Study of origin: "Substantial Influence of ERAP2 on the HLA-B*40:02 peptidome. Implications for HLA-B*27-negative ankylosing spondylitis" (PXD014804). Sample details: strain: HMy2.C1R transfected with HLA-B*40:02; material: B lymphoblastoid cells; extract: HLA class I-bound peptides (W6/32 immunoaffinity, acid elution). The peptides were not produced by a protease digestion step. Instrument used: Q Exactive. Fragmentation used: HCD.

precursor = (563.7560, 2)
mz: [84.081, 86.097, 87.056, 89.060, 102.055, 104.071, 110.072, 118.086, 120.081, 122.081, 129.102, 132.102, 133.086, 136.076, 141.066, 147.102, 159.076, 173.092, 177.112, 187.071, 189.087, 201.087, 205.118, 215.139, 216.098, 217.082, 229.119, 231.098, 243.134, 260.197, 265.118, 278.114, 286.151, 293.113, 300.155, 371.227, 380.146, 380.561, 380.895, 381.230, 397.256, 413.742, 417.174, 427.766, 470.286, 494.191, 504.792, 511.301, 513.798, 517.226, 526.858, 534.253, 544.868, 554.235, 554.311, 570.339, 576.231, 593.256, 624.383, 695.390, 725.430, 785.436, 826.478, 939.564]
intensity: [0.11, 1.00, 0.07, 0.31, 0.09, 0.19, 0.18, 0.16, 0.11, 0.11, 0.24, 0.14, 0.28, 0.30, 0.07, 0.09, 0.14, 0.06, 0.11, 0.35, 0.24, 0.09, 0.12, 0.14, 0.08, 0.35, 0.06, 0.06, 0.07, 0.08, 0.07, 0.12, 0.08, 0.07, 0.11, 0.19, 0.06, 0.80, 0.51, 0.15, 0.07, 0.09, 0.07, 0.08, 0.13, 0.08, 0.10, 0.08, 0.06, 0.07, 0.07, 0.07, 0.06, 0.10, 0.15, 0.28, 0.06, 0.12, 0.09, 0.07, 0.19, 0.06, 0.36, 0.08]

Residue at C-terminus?
V, that is, valine.

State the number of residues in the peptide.
It has 10 residues.

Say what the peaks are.
118.086 is y1; 205.118 is y2; 534.253 is y5; 217.082 is b2; 380.146 is b3; 494.191 is b4; 593.256 is b5; 517.226 is y5-NH3; 576.231 is b5-NH3; 189.087 is a2; 87.056 is imm N; 102.055 is imm E; 136.076 is imm Y

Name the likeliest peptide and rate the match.
SEYNVTNNSV
Assignment confidence: 99%
Next best: none

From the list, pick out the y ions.
y1, y2 and y5.